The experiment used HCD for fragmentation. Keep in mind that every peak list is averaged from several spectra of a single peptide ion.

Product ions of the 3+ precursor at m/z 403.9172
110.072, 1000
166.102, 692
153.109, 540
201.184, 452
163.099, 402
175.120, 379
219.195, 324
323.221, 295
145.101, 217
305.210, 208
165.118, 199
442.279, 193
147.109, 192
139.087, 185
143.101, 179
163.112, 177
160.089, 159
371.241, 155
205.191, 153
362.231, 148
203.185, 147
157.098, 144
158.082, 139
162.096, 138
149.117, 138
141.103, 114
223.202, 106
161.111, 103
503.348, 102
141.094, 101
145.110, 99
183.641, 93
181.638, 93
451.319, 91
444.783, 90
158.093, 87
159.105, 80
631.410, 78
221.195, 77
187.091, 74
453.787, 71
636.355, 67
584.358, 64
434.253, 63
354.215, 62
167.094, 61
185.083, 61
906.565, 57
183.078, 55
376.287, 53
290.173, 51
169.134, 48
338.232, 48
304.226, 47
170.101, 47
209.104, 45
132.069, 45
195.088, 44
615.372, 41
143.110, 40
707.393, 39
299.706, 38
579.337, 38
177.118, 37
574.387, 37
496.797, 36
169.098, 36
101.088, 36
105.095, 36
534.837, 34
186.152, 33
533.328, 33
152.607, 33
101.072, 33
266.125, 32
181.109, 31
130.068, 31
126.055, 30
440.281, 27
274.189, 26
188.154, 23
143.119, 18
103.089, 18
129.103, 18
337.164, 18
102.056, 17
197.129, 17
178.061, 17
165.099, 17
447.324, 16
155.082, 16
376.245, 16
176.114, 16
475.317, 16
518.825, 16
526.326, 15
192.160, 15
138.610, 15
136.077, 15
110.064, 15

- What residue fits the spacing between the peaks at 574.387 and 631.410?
  Gap of 57.023 observed, consistent with residue mass 57.021 for glycine (G).

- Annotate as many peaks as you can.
  y1 175.120
y2 274.189
y3 371.241
y4 442.279
y5 579.337
y5²⁺ 290.173
y6 636.355
y7 707.393
b2 503.348
b3 574.387
b4 631.410
y1-NH3 158.093
a1 376.287
int AGH 266.125
int AGHA 337.164
H immonium 110.072
tag ion 305.210

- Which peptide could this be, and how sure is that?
  (itraq8)-VVAGHAPVR - 0.99